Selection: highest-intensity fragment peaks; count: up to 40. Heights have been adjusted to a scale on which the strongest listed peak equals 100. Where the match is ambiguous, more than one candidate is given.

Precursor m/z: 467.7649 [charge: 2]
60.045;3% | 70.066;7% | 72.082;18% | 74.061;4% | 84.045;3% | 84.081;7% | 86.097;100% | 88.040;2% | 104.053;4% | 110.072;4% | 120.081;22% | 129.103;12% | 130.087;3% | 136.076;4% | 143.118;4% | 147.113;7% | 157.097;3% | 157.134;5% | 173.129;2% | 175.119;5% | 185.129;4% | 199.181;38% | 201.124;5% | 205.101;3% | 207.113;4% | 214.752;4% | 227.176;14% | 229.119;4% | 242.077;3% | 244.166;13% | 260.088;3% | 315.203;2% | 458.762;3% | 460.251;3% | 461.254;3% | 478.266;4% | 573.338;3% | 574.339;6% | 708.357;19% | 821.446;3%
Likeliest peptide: ILTEYAPK
Est. probability: 99%
Lower-ranked matches: none
PTMs: none
Calculated monoisotopic mass: 933.5171 Da
Mass error: -2.0 ppm
Bonds covered: 6 of 7
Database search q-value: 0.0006
Precursor neutral mass: 933.515 Da
Order taken from the database: T3-E4
Peak labels: 86.097 imm L/I, 199.181 a2, 708.357 y6, 227.176 b2, 244.166 y2, 129.103 y1-H2O, 147.113 y1, 70.066 imm P, 84.081 imm K-NH3, 136.076 imm Y, 74.061 imm T, 478.266 y4, 458.762 prec-H2O^2+, 130.087 y1-NH3, 821.446 y7, 84.045 imm E-H2O, 315.203 y3

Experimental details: This sample is of Cryptococcus neoformans VNI origin. Experimental condition: strain: clinical isolate 2807 (VNI); material: cytoplasmic protein extract of yeast cells; medium: minimal medium. The proteins had been digested by trypsin. Acquired on Q Exactive HF.